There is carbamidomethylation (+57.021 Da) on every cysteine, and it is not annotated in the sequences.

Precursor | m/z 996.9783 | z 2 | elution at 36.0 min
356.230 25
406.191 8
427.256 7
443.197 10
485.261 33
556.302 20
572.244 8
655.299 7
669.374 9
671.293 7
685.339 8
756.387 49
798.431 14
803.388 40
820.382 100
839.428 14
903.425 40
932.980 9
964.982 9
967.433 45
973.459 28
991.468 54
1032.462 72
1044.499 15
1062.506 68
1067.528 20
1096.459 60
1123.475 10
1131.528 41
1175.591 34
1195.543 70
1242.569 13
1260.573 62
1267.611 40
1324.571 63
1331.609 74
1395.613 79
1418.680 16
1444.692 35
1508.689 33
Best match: LELELAEVEM[+15.9949]PGLM[+15.9949]ACR
ID confidence: firm
Competing matches: none close
Mods: oxidation on M10 and oxidation on M14; Chemical formula: C83H141N21O29S3; Monoisotopic mass: 1991.9366 Da; Mass error: +2.7 ppm; Share of listed intensity explained: 67%; Bonds covered: 8 of 16; Measured neutral mass: 1991.942 Da
Ions assigned:
  406.191 y3
  427.256 int(LELA)
  485.261 b4
  669.374 b6
  756.387 y7-CH4SO
  798.431 b7
  820.382 y7
  903.425 y8-CH4SO
  964.982 parent-CH4SO^2
  967.433 y8
  1032.462 y9-CH4SO
  1096.459 y9
  1131.528 y10-CH4SO
  1195.543 y10
  1260.573 y11-CH4SO
  1324.571 y11
  1331.609 y12-CH4SO
  1395.613 y12
  1444.692 y13-CH4SO
  1508.689 y13

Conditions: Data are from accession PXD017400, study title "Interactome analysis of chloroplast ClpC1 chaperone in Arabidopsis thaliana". Derived from Arabidopsis thaliana. The sample: material: rosette leaf, StrepTactin affinity eluate. The proteins were cleaved with trypsin. Data were collected on Q Exactive.